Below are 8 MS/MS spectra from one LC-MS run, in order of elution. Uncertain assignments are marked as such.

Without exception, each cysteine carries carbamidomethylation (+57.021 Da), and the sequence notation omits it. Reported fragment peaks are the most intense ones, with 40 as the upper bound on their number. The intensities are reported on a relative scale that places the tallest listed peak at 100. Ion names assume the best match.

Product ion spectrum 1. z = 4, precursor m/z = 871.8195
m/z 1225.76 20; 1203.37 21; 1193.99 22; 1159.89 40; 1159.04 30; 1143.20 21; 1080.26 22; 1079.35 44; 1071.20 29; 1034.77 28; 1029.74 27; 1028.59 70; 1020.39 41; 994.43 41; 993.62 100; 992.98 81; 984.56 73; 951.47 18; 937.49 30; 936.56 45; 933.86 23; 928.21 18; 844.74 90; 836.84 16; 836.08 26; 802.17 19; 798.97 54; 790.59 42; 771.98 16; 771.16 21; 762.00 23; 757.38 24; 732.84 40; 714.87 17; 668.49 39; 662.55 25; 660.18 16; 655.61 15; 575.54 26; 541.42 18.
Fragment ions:
668.49	y5
992.98	y15^2
662.55	y15^3
1028.59	y16^2
1079.35	y17^2
1159.04	y18^2
802.17	y19^3
757.38	b6
714.87	b11^2
Top hit: CDQHTDCYSCTANTNDCHWCNDHCVPR isolated at M+1
How sure: 75%
Close rivals: CDQHTDCYSCTANTNDCHWCN(deam)DHCVPR - 10%

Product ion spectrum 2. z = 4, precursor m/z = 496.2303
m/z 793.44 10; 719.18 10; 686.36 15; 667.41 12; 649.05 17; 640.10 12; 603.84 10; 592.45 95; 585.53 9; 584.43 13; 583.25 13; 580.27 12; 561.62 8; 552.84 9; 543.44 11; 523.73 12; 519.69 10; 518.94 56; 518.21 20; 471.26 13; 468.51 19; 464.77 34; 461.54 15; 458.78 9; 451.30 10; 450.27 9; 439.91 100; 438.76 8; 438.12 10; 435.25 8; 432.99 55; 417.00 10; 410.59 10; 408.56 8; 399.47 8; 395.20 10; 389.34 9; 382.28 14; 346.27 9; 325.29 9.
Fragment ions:
580.27	y5
667.41	y6
439.91	y8^2
518.94	y10^2
592.45	y11^2
649.05	y12^2
432.99	y12^3
793.44	y14^2
686.36	b6
552.84	b10^2
450.27	b5-H2O
Top hit: HTASAW(diox)LM(ox)SAPNSGPHNR
How sure: 90%
Explained intensity: 53%

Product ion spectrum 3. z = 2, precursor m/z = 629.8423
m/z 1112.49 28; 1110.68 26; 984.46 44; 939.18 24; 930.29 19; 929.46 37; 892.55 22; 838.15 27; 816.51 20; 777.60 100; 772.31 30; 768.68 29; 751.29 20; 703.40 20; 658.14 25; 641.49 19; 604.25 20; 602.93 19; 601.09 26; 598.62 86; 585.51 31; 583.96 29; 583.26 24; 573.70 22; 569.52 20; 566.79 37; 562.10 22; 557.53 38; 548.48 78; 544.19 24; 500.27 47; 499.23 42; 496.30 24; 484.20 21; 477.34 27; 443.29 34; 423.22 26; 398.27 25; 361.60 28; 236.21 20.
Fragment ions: nothing assigned
Top hit: none found

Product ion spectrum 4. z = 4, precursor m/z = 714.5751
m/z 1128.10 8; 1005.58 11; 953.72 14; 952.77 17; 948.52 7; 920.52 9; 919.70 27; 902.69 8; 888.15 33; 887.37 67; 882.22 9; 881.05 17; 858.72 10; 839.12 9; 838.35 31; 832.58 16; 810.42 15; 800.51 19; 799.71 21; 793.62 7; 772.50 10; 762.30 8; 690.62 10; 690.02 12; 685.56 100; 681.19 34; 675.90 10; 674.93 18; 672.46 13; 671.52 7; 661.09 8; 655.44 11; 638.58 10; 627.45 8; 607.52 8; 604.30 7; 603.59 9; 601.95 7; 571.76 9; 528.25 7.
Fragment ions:
948.52	y9
1005.58	y10
571.76	y11^2
671.52	y13^2
772.50	y15^2
858.72	y17^2
601.95	y18^3
681.19	y20^3
1128.10	y22^2
838.35	y25^3
887.37	y26^3
919.70	y27^3
793.62	b16^2
Top hit: VPFDAATLHTSTAMAAQHGMDDD(-h2o)GTGQK
How sure: 25%
Close rivals: VPFDAATLHTSTAMAAQHGMD(-h2o)DDGTGQK - 25%; VPFDAATLHTSTAMAAQHGMDD(-h2o)DGTGQK - 25%; VPFDAATLHTSTAMAAQHGMDDDGT(-h2o)GQK - 15%
The site of the modification is ambiguous.

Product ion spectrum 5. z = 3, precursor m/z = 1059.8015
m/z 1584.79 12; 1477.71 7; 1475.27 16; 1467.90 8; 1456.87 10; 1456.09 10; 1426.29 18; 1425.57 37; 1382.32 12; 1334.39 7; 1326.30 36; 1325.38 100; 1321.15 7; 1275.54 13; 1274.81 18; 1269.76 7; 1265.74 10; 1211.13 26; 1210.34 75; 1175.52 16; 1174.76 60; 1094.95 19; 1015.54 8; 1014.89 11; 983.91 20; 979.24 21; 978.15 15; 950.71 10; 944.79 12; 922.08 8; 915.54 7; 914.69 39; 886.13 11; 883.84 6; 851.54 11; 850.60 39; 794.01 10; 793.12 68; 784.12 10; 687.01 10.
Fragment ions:
687.01	y12^2
1584.79	y14
793.12	y14^2
850.60	y15^2
886.13	y16^2
914.69	y17^2
979.24	y18^2
1014.89	y19^2
1094.95	y20^2
1174.76	y21^2
1210.34	y22^2
1274.81	y23^2
1325.38	y24^2
883.84	y24^3
1425.57	y26^2
950.71	y26^3
1477.71	b14
1265.74	y23-H2O^2
Top hit: EVVSLTEACCAEGADPDCYDTRTSALSAK isolated at M+1
How sure: 55%

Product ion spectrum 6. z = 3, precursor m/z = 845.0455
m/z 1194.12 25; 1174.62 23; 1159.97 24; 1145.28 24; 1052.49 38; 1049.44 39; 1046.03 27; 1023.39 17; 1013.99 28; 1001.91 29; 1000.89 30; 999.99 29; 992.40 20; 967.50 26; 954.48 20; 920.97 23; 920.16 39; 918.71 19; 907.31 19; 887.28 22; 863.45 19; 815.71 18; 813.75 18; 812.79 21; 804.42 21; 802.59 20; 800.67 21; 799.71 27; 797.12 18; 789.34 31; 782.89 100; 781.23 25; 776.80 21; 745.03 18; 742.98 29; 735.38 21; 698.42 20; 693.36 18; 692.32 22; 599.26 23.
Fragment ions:
804.42	y7
967.50	y8
742.98	y12^2
799.71	y13^2
1159.97	y20^2
1049.44	b11
1194.12	b22^2
Top hit: SGAGTEDSACIPWAYYS(fo)TVDQVK
How sure: 25%
Close rivals: SGAGTEDSACIPWAYYST(fo)VDQVK - 10%
The site of the modification is ambiguous.

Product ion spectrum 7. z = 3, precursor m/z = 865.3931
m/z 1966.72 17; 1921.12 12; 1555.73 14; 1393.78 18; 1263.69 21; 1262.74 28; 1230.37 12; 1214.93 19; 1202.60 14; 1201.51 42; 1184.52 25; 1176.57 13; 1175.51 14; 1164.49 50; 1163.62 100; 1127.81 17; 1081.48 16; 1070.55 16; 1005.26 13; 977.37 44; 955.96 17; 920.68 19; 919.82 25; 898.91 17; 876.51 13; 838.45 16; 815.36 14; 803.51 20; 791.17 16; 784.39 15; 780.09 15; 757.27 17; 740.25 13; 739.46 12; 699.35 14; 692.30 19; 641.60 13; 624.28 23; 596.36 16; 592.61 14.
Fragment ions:
757.27	y7
1163.62	y11
1262.74	y12
1393.78	y13
977.37	y18^2
1070.55	y19^2
1127.81	y20^2
641.60	b5
1201.51	b10
740.25	y7-NH3
624.28	b5-NH3
838.45	b7-NH3
739.46	b6-NH3 or y7-H2O
919.82	b16^2 or y17^2
1184.52	y21^2 or b10-NH3
1164.49	y11 M+1
1202.60	b10 M+1
1263.69	y12 M+1
Top hit: LLNNWDVCADMVGTFTD(-h2o)TEDPAK
How sure: 10%
Close rivals: LLNNWDVCADMVGTFTDTED(-h2o)PAK - 10%; LLNNWDVCADMVGTFTDT(-h2o)EDPAK - 5%
The site of the modification is ambiguous.

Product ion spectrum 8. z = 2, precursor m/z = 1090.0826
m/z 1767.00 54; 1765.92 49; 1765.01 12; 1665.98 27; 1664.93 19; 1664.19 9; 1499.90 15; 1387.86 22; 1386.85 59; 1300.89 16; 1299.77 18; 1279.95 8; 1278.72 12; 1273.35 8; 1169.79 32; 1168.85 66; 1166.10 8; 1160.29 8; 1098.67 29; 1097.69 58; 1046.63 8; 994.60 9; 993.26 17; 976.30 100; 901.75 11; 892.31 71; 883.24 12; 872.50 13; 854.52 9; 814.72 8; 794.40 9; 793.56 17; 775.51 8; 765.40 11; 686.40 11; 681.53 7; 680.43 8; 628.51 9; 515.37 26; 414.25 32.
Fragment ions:
414.25	y4
515.37	y5
628.51	y6
814.72	y7
901.75	y8
1097.69	y10
1168.85	y11
1299.77	y12
1386.85	y13
1499.90	y14
892.31	y16^2
976.30	y18^2
680.43	b6
793.56	b7
1278.72	b12
1664.93	b15
1765.92	b16
1765.01	y16-H2O
883.24	y16-H2O^2
775.51	b7-H2O
765.40	a7
794.40	b7 M+1
1098.67	y10 M+1
1169.79	y11 M+1
1300.89	y12 M+1
1387.86	y13 M+1
1767.00	b16 M+1
Top hit: (fo)-SLPAPWLSMAPVSWITPGLK
How sure: 70%
Close rivals: S(fo)LPAPWLSMAPVSWITPGLK - 10%
The site of the modification is ambiguous.

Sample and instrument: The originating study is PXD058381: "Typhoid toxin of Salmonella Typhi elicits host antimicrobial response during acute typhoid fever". Source species: Homo sapiens. Plasma immunodepleted of 14 abundant proteins (MARS-14), acetone precipitated, S-Trap trypsin digestion; nanoLC (125 min gradient, C18) on Orbitrap Elite, label-free quantification with MaxQuant. The sample: material: blood plasma, immunodepleted of 14 abundant proteins. The enzyme used for digestion was trypsin. The fragmentation method was CID, and the measurements were made on LTQ Orbitrap Elite. Expect fragment mass errors of up to 0.5 m/z.